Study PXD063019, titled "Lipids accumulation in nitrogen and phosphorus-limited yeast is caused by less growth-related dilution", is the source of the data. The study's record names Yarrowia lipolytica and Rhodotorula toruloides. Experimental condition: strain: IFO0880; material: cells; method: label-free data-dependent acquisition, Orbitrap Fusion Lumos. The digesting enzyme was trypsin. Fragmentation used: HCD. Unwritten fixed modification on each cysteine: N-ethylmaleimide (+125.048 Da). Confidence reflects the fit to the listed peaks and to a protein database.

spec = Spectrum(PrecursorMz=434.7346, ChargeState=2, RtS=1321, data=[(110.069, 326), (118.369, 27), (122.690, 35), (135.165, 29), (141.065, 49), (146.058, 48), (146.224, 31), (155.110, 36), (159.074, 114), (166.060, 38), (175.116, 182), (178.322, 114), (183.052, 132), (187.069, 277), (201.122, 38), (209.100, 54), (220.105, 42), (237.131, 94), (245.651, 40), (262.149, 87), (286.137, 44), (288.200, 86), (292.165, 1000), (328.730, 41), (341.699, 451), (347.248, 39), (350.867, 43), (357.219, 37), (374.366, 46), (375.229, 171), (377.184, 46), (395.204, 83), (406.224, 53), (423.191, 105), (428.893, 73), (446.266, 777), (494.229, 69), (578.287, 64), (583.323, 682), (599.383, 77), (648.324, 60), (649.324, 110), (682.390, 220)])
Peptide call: GEVHALSR
Conf.: high, 99%
Molecular formula: C36H61N13O12
Measured neutral mass: 867.455 Da
Cleavage: one end was not made by the enzyme
Stretches of unproven order: G1-E2
Fragment matches: 292.17 y5++ | 446.27 y4 | 583.32 y5 | 341.70 y6++ | 110.07 imm H | 187.07 b2 | 682.39 y6 | 175.12 y1 | 375.23 y3 | 159.07 a2 | 423.19 b4 | 237.13 VH internal | 262.15 y2 | 494.23 b5 | 209.10 HA internal | 286.14 b3 | 201.12 LS internal | 357.22 y3-H2O